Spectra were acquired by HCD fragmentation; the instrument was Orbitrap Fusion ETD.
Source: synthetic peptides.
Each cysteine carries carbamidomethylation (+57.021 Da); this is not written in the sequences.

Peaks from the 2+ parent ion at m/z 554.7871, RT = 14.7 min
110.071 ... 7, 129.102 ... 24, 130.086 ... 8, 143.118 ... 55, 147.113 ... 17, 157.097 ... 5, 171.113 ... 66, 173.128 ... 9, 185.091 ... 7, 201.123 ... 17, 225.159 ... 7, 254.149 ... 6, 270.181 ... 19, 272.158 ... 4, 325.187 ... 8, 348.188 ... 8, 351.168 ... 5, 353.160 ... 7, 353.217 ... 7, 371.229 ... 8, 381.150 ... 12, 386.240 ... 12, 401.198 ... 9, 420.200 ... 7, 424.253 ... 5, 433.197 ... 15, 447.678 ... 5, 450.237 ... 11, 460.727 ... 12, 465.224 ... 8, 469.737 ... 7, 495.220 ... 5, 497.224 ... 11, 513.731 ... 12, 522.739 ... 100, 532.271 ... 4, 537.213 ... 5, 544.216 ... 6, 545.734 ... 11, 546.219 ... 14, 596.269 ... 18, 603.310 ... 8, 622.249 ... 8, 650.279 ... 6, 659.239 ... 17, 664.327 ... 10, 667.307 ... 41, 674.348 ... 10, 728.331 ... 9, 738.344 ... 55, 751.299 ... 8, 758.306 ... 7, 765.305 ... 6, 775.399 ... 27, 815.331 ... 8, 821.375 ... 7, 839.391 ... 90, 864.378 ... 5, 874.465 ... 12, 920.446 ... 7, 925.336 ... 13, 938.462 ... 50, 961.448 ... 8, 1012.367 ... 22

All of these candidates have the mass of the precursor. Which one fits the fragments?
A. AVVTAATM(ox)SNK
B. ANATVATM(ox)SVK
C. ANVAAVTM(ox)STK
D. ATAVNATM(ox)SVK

Option A.

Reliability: high
Interpreted peaks: 129.102 (y1-H2O), 130.086 (y1-NH3), 143.118 (a2), 147.113 (y1), 171.113 (b2), 173.128 (int. VT-CO), 201.123 (int. VT), 254.149 (int. VTA-H2O), 270.181 (b3), 272.158 (int. VTA), 348.188 (y3), 353.217 (b4-H2O), 371.229 (b4), 420.200 (y8^2), 424.253 (b5-H2O), 460.727 (y9-H2O^2), 469.737 (y9^2), 495.220 (y4), 532.271 (y5-CH4SO), 596.269 (y5), 603.310 (y6-CH4SO), 650.279 (y6-NH3), 667.307 (y6), 674.348 (y7-CH4SO), 738.344 (y7), 775.399 (y8-CH4SO), 821.375 (y8-H2O), 839.391 (y8), 874.465 (y9-CH4SO), 920.446 (y9-H2O), 938.462 (y9)